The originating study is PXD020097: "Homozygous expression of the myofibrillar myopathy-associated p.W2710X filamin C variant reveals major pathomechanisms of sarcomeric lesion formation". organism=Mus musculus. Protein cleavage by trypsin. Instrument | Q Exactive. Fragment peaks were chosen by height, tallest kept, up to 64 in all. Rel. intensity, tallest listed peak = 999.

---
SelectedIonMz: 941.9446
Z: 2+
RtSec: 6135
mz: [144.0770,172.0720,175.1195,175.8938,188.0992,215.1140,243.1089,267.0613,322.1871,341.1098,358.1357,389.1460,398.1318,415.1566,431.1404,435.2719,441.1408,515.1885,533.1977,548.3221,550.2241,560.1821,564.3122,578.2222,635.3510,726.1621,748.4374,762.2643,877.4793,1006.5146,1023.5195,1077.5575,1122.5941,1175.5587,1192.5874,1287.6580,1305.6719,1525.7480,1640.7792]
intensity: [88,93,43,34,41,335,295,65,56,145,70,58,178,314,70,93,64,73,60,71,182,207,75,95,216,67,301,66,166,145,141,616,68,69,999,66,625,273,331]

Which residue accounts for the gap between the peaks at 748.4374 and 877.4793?
The match is glutamate (E): gap 129.0419, residue mass 129.0426.

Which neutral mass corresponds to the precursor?
From (m/z − 1.00728) × 2 we get 1881.875 Da.

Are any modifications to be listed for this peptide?
The answer is yes: carbamidomethylation on the N-terminus.

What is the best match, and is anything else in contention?
[Carbamidomethyl]-NADGYIDAEELAEIFR
Confidence: fairly confident

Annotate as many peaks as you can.
1192.5874 = y10; 1305.6719 = y11; 1077.5575 = y9; 215.1140 = a2; 1640.7792 = y14; 415.1566 = b4; 748.4374 = y6; 243.1089 = b2; 1525.7480 = y13; 635.3510 = y5; 550.2241 = a5; 398.1318 = b4-17; 877.4793 = y7; 1006.5146 = y8; 341.1098 = b3-17; 578.2222 = b5; 435.2719 = y3; 172.0720 = b1; 144.0770 = a1; 564.3122 = y4; 358.1357 = b3; 1175.5587 = y10-17; 1287.6580 = y11-18; 322.1871 = y2; 175.1195 = y1

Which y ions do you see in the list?
y1, y2, y3, y4, y5, y6, y7, y8, y9, y10, y11, y13 and y14.

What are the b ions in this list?
b1, b2, b3, b4 and b5.